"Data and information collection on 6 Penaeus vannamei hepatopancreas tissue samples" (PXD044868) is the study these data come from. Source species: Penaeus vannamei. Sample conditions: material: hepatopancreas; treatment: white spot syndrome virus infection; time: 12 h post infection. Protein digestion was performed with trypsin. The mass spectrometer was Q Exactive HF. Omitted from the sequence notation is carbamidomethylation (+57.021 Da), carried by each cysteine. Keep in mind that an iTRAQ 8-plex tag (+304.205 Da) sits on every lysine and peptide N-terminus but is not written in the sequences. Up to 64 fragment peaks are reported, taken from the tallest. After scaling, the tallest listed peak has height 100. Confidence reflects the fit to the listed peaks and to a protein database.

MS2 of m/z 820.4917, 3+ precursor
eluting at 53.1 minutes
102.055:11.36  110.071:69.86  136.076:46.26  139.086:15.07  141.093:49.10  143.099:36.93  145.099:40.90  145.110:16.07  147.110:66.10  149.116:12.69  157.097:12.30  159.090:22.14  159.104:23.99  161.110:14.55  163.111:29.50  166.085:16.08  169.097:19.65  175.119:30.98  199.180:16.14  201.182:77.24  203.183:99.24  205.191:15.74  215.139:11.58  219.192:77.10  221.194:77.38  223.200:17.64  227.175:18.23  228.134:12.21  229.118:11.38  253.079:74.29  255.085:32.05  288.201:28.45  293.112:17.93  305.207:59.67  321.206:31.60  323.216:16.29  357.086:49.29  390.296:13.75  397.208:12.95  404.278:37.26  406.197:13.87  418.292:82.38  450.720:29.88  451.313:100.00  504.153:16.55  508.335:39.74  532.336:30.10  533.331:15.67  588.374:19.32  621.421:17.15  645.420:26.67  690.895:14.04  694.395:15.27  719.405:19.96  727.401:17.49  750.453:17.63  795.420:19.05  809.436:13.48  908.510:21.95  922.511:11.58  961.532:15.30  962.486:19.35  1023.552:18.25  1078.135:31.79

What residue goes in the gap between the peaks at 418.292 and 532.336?
gap=114.044; residue=asparagine (N); residue mass=114.043

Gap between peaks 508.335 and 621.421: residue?
The gap comes to 113.086. The residue that fits is leucine or isoleucine (L/I), residue mass 113.084.

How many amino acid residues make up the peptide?
Residues: 13.

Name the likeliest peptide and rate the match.
INIFENEIKEIGK [high, 99%]

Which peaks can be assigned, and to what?
y1+ at 451.313 | y2+ at 508.335 | y3+ at 621.421 | y4+ at 750.453 | b1+ at 418.292 | b2+ at 532.336 | b3+ at 645.420 | a1+ at 390.296 | Imm-E at 102.055